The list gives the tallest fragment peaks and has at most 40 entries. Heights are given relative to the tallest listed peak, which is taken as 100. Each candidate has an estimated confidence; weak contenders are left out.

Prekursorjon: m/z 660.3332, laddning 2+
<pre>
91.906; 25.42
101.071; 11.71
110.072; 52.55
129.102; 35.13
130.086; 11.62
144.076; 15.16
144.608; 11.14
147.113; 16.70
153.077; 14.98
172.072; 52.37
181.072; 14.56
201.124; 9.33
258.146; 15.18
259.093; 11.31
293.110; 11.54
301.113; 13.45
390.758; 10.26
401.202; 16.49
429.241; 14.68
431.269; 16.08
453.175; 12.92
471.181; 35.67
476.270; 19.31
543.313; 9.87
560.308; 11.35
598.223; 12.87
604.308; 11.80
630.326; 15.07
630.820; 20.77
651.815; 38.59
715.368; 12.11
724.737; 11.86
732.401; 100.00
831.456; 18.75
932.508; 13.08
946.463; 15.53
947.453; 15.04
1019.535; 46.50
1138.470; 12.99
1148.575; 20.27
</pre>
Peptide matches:
1. [Carbamyl]-QESTVATERQK [high]
Molecular formula: C52H90N18O22
Monoisotopic mass: 1318.6477 Da
Precursor error: +3.1 ppm
Explained intensity: 60%
Bonds covered: 8 of 10
Precursor neutral mass: 1318.652 Da
Annotated peaks: y1 147.11 | y3 431.27 | y4 560.31 | y6 732.40 | y7 831.46 | y8 932.51 | y9 1019.54 | y10 1148.58 | b1 172.07 | b2 301.11 | y1-18 129.10 | y1-17 130.09 | y2-17 258.15 | y6-17 715.37 | b4-18 471.18 | a1 144.08 | precursor-17^2 651.82 | int. VATE 401.20 | immonium Q 101.07

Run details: Species: Homo sapiens. The sample: strain: U2OS; treatment: hydroxyurea; time: 2 h; extract: His10-SUMO-2 conjugate purification (denaturing). The digestion used trypsin. Fragmented using HCD.